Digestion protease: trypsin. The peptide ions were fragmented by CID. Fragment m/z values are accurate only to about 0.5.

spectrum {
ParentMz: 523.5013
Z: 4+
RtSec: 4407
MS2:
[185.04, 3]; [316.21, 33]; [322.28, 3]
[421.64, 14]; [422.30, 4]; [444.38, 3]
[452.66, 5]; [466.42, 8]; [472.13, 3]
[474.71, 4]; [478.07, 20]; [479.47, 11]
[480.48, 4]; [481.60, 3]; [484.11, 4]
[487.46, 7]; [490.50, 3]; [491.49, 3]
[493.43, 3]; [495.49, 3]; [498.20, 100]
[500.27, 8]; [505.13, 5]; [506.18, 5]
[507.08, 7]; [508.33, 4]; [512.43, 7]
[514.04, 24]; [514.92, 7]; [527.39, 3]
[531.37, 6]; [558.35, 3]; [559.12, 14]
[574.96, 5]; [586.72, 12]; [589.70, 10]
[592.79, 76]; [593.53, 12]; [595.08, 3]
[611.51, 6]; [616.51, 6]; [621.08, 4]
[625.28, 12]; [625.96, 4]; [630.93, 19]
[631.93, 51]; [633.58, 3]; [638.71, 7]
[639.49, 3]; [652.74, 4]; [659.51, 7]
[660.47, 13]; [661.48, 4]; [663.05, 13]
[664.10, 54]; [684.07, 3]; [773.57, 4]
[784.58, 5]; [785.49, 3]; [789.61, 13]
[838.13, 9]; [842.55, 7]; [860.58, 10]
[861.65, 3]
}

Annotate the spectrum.
mz,ion
185.04,y1
316.21,y2
842.55,y7
593.53,y15(3+)
631.93,y16(3+)
664.10,y17(3+)
625.28,b11(2+)
592.79,b16(3+)
630.93,y11-H2O(2+) or b17-NH3(3+)

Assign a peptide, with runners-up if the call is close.
TPDGEFR(+10)DIAHPINSDMR(+10) [good, 95%]

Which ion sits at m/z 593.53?
m/z 593.53 = y15(3+); the last 15 residues (GEFRDIAHPINSDMR), charge 3+.

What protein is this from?
Putative septation protein SpoVG (spoVG, A6QEF1), residues 52 to 69.

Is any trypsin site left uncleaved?
No, none.